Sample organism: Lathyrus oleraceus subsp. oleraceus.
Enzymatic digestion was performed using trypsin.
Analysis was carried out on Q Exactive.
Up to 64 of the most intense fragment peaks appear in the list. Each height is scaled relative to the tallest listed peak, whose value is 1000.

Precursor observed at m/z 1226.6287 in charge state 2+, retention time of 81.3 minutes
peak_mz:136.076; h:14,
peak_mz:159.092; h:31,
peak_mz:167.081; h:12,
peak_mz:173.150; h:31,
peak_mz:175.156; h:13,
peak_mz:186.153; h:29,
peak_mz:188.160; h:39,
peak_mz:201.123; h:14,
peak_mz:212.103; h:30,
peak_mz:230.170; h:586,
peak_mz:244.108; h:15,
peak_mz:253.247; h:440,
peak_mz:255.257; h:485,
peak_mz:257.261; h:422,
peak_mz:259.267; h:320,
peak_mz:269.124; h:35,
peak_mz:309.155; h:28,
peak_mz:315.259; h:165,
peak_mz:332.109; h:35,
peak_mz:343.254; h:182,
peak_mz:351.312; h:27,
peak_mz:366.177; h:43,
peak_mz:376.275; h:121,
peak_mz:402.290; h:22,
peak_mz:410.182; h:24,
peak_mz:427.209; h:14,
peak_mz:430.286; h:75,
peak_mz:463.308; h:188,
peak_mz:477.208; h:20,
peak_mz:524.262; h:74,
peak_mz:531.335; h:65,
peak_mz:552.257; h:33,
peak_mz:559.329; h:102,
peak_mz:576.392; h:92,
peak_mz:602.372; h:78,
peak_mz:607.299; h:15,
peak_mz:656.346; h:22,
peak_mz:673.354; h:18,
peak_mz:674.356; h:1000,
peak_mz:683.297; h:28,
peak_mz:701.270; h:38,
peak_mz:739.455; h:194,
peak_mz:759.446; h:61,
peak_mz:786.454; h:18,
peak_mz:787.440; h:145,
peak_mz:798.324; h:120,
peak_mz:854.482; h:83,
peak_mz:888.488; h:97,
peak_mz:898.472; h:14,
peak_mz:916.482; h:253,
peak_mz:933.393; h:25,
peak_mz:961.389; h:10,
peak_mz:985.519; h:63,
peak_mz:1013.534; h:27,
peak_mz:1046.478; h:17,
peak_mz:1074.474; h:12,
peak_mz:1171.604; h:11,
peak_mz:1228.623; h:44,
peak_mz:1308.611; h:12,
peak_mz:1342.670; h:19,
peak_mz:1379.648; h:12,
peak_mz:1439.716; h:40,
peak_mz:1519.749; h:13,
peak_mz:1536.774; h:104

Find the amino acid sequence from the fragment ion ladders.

Precursor: m/z 1226.6287; charge: 2+; neutral mass: 2451.243 Da.

With water plus a proton (19.018) as the starting point, the y ladder from the C-terminus reads:
y1 376.275: +357.257 = K(+229.16)
y2 463.308: +87.033 = S
y3 576.392: +113.084 = L/I
y4 739.455: +163.063 = Y
y5 854.482: +115.027 = D
y6 985.519: +131.037 = M
y7 1171.604: +186.085 = W
y8 1228.623: +57.019 = G
y9 1342.670: +114.047 = N
y10 1439.716: +97.046 = P
y11 1536.774: +97.058 = P
From the last y ion to the whole peptide (MH+): 915.48 = a stretch of undetermined residues

Reading the b ions from the N-terminus, with a proton (1.007) as the start:
b1 343.254: +342.247 = L/I with the terminal +229.16
b2 430.286: +87.032 = S
b3 559.329: +129.043 = E
b4 674.356: +115.027 = D
b5 787.440: +113.084 = L/I
b6 916.482: +129.042 = E
b7 1013.534: +97.052 = P

Spectrum assigned to (+229.16)-ISEDIEPPNGWMDYLSK(+229.16) (calc. 2451.240 Da). Caveat: nothing in these steps tells L from I.

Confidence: 99%
Interpreted peaks: 376.275 is y1 +K(+229.16), 463.308 is y2 +S, 576.392 is y3 +L, 739.455 is y4 +Y, 854.482 is y5 +D, 985.519 is y6 +M, 1171.604 is y7 +W, 1228.623 is y8 +G, 1342.670 is y9 +N, 1439.716 is y10 +P, 1536.774 is y11 +P, 343.254 is b1 +(+229.16)-I, 430.286 is b2 +S, 559.329 is b3 +E, 674.356 is b4 +D, 787.440 is b5 +I, 916.482 is b6 +E, 1013.534 is b7 +P, 1519.749 is y11-NH3, 656.346 is b4-H2O, 898.472 is b6-H2O, 315.259 is a1, 402.290 is a2, 531.335 is a3, 759.446 is a5, 888.488 is a6, 201.123 is internal LS, 212.103 is internal PN, 244.108 is internal GW, 269.124 is internal PNG, 309.155 is internal PPN, 332.109 is internal SED, 366.177 is internal PPNG, 552.257 is internal PPNGW, 683.297 is internal PPNGWM, 701.270 is internal PNGWMD, 136.076 is immonium Y, 159.092 is immonium W, 230.170 is whole tag